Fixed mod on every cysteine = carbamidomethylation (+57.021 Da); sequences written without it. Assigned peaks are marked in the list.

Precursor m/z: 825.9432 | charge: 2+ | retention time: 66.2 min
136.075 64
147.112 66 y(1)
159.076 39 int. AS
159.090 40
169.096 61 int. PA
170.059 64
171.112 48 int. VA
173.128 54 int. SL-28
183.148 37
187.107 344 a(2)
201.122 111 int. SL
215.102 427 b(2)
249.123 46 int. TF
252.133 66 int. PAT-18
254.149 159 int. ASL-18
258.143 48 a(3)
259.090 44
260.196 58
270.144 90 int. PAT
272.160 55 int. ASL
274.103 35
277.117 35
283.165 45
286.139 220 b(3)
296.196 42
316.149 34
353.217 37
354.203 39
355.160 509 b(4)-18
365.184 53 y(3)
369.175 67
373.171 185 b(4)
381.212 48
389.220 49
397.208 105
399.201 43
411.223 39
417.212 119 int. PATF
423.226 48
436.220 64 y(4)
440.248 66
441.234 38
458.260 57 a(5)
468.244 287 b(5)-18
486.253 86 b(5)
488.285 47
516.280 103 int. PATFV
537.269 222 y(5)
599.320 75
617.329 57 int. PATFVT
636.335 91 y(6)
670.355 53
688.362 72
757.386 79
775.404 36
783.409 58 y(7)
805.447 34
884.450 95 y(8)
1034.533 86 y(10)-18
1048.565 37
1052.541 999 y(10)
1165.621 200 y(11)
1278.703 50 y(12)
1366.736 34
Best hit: DVASLLPATFVTASMK
How sure: confident
Mass error: +1.2 ppm | Matched intensity: 77% | Neutral mass: 1649.872 Da

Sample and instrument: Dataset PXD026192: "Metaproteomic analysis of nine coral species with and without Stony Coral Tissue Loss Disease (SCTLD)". Recorded for this sample: organism: Dichocoenia stokesii; material: coral nubbin (tissue with skeleton). Enzymatic digestion was performed using trypsin. Spectra from Orbitrap Fusion Lumos.